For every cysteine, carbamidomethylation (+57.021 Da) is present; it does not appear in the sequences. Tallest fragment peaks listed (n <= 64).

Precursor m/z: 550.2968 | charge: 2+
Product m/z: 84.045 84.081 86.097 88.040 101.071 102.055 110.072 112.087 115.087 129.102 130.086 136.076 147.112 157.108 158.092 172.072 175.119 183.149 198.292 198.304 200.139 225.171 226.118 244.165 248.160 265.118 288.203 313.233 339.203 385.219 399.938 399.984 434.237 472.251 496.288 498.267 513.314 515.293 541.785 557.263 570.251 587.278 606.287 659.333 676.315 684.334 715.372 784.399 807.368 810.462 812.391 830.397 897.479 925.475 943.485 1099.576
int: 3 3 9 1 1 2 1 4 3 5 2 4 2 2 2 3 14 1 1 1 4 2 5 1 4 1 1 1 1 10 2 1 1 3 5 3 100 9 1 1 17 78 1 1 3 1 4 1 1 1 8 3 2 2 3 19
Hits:
1. RLDSDPQLR (confidence 99%)
Modified residues: none
Chemical formula: C45H78N16O16
Precursor mass error: +0.8 ppm
Cleavages seen: 8 of 8
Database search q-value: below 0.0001
Taxon: Schistosoma mansoni
Precursor neutral mass: 1098.579 Da
Residues whose order the peaks leave open: none
Peak annotations:
84.05: Q-NH3 immonium
86.10: L/I immonium
88.04: D immonium
101.07: Q immonium
112.09: R-NH3 immonium
157.11: y1-H2O
158.09: y1-NH3
175.12: y1
226.12: internal-PQ
288.20: y2
339.20: internal-PQL
385.22: b3
472.25: b4
496.29: y4-NH3
513.31: y4
541.79: prec-NH3++
570.25: b5-NH3
587.28: b5
684.33: b6
715.37: y6
784.40: a7
812.39: b7
830.40: y7
897.48: a8
925.48: b8
943.49: y8

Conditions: Sample from Schistosoma mansoni. Sample details: material: esophageal fragment; time: adult, 45 days after mouse infection. The peptides result from digestion with trypsin.